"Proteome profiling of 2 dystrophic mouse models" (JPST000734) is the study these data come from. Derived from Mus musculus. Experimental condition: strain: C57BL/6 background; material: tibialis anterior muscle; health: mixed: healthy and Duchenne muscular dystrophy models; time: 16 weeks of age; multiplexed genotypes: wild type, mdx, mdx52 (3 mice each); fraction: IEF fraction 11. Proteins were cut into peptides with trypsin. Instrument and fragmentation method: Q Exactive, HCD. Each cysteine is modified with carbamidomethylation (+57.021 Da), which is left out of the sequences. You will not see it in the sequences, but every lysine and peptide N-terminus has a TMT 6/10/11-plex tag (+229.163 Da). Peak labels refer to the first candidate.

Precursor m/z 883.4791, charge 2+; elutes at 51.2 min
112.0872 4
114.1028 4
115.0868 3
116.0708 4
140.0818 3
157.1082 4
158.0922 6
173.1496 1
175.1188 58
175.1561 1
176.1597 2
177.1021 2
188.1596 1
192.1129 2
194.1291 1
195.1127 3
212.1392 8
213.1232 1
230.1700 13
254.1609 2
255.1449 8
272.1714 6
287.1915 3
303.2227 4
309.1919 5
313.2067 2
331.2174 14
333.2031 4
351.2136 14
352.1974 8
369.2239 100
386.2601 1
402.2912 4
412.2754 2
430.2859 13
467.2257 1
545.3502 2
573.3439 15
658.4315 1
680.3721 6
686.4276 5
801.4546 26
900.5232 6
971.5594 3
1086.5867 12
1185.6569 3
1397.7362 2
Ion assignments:
y1 +R	175.1188
y2 +P	272.1714
y3 +P	369.2239
y6 +VPD	680.3721
b1 +T	331.2174
b2 +V	430.2859
b3 +E(+14.02)	573.3439
b4 +L	686.4276
b5 +D	801.4546
b6 +V	900.5232
b7 +A	971.5594
b8 +D	1086.5867
b9 +V	1185.6569
b11 +PD	1397.7362
y1-H2O	157.1082
y1-NH3	158.0922
y2-H2O	254.1609
y2-NH3	255.1449
y3-H2O	351.2136
y3-NH3	352.1974
y4-NH3	467.2257
b2-H2O	412.2754
a1	303.2227
a2	402.2912
a3	545.3502
a4	658.4315
int PP	195.1127
immonium R-NH3	112.0872
whole tag	230.1700
Suggested sequence: TVE(+14.02)LDVADVPDPPR [0.90]
PTMs: methylation on E3; Chemical formula: C75[13C]4H129N18[15N]O26; Calculated monoisotopic mass: 1764.9461 Da; Precursor mass error: -1.4 ppm; Intensity explained: 87%; Organism: Mus musculus; Measured neutral mass: 1764.944 Da; Order not fixed by the main ion series: P10-D11